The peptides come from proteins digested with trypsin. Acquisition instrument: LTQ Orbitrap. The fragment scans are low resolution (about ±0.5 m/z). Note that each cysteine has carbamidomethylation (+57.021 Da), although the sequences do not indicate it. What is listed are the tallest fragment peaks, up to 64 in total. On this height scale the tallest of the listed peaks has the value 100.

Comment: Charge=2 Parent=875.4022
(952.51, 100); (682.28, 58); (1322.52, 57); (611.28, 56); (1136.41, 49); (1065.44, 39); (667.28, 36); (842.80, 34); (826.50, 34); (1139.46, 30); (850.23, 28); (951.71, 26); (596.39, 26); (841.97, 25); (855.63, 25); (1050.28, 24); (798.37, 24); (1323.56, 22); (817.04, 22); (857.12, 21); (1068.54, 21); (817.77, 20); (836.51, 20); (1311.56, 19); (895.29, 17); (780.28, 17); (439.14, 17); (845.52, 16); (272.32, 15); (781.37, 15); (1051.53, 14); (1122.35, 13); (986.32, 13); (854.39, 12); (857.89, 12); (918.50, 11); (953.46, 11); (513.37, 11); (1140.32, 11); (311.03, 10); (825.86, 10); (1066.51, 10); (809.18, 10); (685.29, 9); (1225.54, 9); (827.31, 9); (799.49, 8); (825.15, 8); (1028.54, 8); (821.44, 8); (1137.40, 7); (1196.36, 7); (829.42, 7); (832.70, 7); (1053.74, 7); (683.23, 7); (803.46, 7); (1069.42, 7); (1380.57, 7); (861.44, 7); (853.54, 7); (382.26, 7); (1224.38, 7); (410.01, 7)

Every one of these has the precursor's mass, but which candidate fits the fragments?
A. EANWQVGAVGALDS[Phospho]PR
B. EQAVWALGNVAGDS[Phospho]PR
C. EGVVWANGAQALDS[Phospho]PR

B; EQAVWALGNVAGDS[Phospho]PR. Matched b and y ions stand at 5 for A, 17 for B and 6 for C.

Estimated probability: 0.99
Fragment ions: 272.32 = y2; 311.03 = b3-H2O; 410.01 = b4-H2O; 439.14 = y3; 513.37 = y5-H3PO4; 596.39 = b5-H2O; 611.28 = y5; 667.28 = b6-H2O; 682.28 = y6; 685.29 = b6; 780.28 = b7-H2O; 798.37 = b7; 799.49 = b7 M+1; 826.50 = precursor-H3PO4++; 854.39 = y9-H3PO4; 855.63 = b8; 895.29 = y8; 952.51 = y9; 953.46 = y9 M+1; 1065.44 = y10; 1066.51 = y10 M+1; 1068.54 = b10; 1069.42 = b10 M+1; 1136.41 = y11; 1137.40 = y11 M+1; 1139.46 = b11; 1140.32 = b11 M+1; 1196.36 = b12; 1224.38 = y12-H3PO4; 1311.56 = b13; 1322.52 = y12; 1380.57 = b14-H3PO4